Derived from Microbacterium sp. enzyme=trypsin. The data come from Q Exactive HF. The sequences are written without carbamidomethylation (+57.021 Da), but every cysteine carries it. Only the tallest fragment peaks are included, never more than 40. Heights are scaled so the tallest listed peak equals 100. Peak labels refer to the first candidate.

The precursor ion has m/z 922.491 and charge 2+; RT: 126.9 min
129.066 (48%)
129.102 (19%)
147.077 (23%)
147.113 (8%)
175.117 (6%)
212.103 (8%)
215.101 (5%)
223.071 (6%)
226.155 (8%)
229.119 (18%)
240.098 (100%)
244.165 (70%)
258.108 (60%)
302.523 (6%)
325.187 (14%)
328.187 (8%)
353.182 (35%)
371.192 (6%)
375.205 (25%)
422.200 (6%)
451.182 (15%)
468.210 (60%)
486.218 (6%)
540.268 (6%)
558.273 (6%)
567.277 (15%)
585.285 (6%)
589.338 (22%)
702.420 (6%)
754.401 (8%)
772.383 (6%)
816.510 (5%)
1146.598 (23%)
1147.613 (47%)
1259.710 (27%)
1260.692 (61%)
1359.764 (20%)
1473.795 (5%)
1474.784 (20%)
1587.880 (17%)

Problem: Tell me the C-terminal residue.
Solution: K = lysine.

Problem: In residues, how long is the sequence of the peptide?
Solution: 16 residues long.

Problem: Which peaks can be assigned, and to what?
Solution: 147.113: y1 +K, 244.165: y2 +P, 375.205: y3 +M, 589.338: y5 +TL, 702.420: y6 +L, 1146.598: y10, 1473.795: y13 +DVL, 258.108: b2 +EQ, 371.192: b3 +L, 486.218: b4 +D, 585.285: b5 +V, 129.102: y1-H2O, 226.155: y2-H2O, 240.098: b2-H2O, 353.182: b3-H2O, 468.210: b4-H2O, 567.277: b5-H2O, 215.101: internal DV, 229.119: internal LD, 328.187: internal LDV

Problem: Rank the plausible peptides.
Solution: EQLDVLSDEILTLMPK (almost certain, 99%)

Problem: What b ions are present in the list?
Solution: b2, b3, b4 and b5.

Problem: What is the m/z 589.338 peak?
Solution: Ion: y5. m/z: 589.338. Corresponds to the last 5 residues (TLMPK), charge 1+.

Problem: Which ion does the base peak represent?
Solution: The annotation at m/z 240.098 is b2-H2O, which stands for the first 2 residues (EQ), charge 1+ after loss of water.